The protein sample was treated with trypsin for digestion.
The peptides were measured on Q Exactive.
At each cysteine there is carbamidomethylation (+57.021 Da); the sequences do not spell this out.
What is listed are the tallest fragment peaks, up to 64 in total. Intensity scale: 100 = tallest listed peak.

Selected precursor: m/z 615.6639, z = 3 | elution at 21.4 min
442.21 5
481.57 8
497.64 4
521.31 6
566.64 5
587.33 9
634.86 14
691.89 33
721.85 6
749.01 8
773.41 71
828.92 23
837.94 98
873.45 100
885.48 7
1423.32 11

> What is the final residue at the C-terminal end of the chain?
The residue is arginine (R).

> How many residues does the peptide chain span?
Number of residues: 16.

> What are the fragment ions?
587.33 y5, 885.48 y8, 521.31 y9++, 634.86 y11++, 691.89 y12++, 773.41 y13++, 837.94 y14++, 873.45 y15++, 828.92 y14-H2O++

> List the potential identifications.
VAEYNNIRGQLNAINR
Reliability: almost certain
Other contenders: none found

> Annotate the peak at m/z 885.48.
Identity of m/z 885.48: y8 - the last 8 residues (GQLNAINR), charge 1+.

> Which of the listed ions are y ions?
y5, y8, y9, y11, y12, y13, y14 and y15.

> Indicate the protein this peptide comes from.
V-type proton ATPase subunit C (VHA-C, Q9SDS7), residues 140 to 155; number of other genes with the same peptide: 1.

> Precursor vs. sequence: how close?
We calculate m/z 615.6624, so the error is +2.5 ppm.